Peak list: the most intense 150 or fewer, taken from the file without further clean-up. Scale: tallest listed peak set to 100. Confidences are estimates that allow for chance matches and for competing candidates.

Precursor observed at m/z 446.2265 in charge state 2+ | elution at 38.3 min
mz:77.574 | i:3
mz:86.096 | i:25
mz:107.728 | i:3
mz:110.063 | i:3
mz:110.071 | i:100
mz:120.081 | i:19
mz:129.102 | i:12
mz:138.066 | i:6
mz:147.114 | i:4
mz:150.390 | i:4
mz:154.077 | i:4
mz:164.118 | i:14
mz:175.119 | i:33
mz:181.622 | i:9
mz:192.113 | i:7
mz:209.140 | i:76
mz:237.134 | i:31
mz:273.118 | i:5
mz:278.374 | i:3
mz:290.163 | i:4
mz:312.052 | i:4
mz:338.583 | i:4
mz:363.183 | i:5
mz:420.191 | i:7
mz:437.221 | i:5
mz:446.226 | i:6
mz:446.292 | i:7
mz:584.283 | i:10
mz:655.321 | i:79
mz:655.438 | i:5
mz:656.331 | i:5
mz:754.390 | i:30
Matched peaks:
* 175.119 = y1 +R
* 584.283 = y4 +FFD
* 655.321 = y5 +A
* 754.390 = y6 +V
* 237.134 = b2 +HV
* 273.118 = y2-17
* 420.191 = y3-17
* 290.163 = b3-18
* 209.140 = a2
* 446.226 = parent^2+
* 110.071 = imm(H)
* 120.081 = imm(F)
Sequence: HVAFFDR 0.99
Modified residues: none; Formula: C42H58N12O10; Theoretical neutral mass: 890.4399 Da; Precursor error: -1.6 ppm; Explained intensity: 75%; Bond coverage: 4 of 6; Order taken from the database: F4-D6

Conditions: The sample was obtained from Arabidopsis thaliana. Sample details: genotype: DCS3 overexpression (HA tag); treatment: immunoprecipitation bait DCS3 (HA tag). Digestion enzyme: trypsin. Fragmentation by HCD; spectra measured on Orbitrap Fusion.